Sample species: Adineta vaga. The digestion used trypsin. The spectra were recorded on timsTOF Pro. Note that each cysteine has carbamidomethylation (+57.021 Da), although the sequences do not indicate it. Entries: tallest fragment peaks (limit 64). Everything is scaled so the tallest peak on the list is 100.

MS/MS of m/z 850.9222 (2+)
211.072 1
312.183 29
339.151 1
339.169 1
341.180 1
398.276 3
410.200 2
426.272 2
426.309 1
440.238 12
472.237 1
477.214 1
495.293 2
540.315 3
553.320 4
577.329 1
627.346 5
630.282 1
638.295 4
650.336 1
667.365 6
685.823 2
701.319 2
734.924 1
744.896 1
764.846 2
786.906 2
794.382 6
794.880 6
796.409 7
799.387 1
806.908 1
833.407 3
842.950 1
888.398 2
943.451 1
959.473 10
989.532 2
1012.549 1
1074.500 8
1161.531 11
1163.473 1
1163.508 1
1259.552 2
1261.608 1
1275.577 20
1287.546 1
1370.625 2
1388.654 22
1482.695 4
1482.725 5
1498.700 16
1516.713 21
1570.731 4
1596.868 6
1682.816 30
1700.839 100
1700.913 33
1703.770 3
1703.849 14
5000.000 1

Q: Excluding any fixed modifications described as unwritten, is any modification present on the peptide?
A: None to report.

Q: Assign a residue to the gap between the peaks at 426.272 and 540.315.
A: They sit 114.043 apart, and that matches asparagine (N) (residue mass 114.043).

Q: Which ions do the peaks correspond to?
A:
y3+ +QHR	440.238
y4+ +L	553.320
y5+ +N	667.365
y6+ +E	796.409
y7+ +Y	959.473
y8+ +D	1074.500
y9+ +S	1161.531
y10+ +N	1275.577
y10++	638.295
y11+ +I	1388.654
y12+ +Q	1516.713
y13++ +A	794.382
b4+	426.272
b5+ +N	540.315
b6+ +S	627.346
b11+	1261.608
y5-NH3+	650.336
y11-H2O++	685.823
y12-H2O+	1498.700
y13-NH3+	1570.731
a4+	398.276
parent+	1700.839
y13++ M+1	794.880

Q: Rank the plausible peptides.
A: IAQINSDYENLQHR (0.99)

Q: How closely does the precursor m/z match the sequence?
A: Calc. m/z 850.9212, error +1.2 ppm.

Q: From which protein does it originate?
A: Uncharacterized protein (EDS130_LOCUS20713, A0A814Q4U4, Adineta ricciae), residues 301 to 314; it is shared, with other genes numbering 1.

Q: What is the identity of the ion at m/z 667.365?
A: The peak at m/z 667.365 is y5+: the last 5 residues (NLQHR), charge 1+.

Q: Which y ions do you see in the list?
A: y3, y4, y5, y6, y7, y8, y9, y10, y11, y12 and y13.